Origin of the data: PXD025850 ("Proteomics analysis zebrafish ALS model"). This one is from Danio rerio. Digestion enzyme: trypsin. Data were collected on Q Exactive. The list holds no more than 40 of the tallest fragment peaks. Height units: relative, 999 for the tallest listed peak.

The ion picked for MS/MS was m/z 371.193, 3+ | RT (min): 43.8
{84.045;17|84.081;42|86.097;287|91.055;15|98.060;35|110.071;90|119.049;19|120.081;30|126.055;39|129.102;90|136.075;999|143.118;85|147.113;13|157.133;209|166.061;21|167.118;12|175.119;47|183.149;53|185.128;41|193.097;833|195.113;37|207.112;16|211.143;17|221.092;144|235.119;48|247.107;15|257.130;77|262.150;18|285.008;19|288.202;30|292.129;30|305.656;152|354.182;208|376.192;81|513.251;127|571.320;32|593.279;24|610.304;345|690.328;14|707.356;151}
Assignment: GYALPPHNSR
ID confidence: almost certain, 99%
PTMs: none | Elemental formula: C49H74N16O14 | Matched intensity: 89% | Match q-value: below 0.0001 | Measured neutral mass: 1110.557 Da
What each peak is:
* 175.119 = y1
* 262.150 = y2
* 376.192 = y3
* 513.251 = y4
* 257.130 = y4++
* 610.304 = y5
* 305.656 = y5++
* 707.356 = y6
* 354.182 = y6++
* 221.092 = b2
* 292.129 = b3
* 593.279 = y5-NH3
* 690.328 = y6-NH3
* 193.097 = a2
* 157.133 = internal AL-CO
* 167.118 = internal PP-CO
* 183.149 = internal LP-CO
* 185.128 = internal AL
* 195.113 = internal PP
* 211.143 = internal LP
* 235.119 = internal PH
* 86.097 = imm(L/I)
* 110.071 = imm(H)
* 136.075 = imm(Y)